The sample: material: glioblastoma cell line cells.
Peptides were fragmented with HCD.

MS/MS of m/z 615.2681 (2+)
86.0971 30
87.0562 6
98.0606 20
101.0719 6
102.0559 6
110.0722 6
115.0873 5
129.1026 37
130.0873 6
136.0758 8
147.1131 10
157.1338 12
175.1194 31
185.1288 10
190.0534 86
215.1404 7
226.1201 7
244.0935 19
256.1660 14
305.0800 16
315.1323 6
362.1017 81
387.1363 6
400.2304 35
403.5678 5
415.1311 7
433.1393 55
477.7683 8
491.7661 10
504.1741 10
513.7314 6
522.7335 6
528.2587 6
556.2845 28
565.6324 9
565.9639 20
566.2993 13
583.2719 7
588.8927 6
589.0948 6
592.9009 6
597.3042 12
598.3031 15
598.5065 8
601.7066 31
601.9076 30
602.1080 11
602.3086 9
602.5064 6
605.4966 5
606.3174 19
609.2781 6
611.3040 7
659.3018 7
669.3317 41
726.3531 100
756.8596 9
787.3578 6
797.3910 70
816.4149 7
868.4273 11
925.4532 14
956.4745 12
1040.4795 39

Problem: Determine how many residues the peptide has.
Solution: It contains 13 residues.

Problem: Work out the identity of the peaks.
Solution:
726.3531	y8
190.0534	b1
362.1017	b3
797.3910	y9
433.1393	b4
669.3317	y7
1040.4795	y12
400.2304	y4
175.1194	y1
244.0935	int. DGA
305.0800	b2
925.4532	y11
868.4273	y10
504.1741	b5
226.1201	int. AGP
415.1311	b4-H2O
315.1323	int. DGAA

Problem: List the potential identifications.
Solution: [+42.0106]-M[+15.9949]DGAAGPGDGPAR
Match confidence: confident